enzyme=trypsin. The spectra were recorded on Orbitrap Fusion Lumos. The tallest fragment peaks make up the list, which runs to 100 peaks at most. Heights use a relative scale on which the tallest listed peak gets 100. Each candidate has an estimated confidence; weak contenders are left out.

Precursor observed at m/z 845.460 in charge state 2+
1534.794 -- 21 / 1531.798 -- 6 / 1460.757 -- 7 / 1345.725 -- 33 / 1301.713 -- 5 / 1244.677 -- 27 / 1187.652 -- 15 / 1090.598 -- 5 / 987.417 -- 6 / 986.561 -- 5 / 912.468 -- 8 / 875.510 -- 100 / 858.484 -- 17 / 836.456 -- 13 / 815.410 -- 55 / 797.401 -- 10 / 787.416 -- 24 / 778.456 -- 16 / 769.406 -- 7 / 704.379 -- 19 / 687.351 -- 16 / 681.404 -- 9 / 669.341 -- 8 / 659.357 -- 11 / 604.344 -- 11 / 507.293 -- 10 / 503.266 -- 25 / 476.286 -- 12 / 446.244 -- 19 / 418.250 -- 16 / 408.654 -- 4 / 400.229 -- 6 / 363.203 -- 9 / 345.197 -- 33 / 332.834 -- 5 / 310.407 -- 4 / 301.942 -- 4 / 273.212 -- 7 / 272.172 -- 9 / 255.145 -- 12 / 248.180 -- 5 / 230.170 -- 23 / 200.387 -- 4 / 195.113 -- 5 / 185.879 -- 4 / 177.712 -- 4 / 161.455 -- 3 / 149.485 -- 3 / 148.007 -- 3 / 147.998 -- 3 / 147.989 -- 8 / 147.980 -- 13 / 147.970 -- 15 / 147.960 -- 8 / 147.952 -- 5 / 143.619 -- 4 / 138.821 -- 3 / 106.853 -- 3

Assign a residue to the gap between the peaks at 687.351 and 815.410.
For a gap of 128.059, the match is glutamine (Q), with residue mass 128.059.

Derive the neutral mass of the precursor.
Applying (m/z − 1.00728) × 2 yields 1688.905 Da.

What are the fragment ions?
{"y8": 875.510, "b6": 815.410, "b1": 345.197, "y13": 1345.725, "y12": 1244.677, "b3": 503.266, "a6": 787.416, "tag ion": 230.170, "b2": 446.244, "y8-NH3": 858.484, "b5": 687.351, "y7": 778.456, "a2": 418.250, "y11": 1187.652, "prec-H2O²⁺": 836.456, "y2-NH3": 255.145, "PPPAL internal": 476.286, "PPPALQ internal": 604.344, "a5": 659.357, "PPALQ internal": 507.293, "b6-H2O": 797.401, "PPPA internal": 363.203, "y2": 272.172, "y6": 681.404, "b7": 912.468, "b5-H2O": 669.341, "y3": 400.229, "y10": 1090.598, "PP internal": 195.113}

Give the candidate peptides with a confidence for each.
1. (+229.16)-DTGPSQPPPALQPR (firm)

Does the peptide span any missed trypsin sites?
No.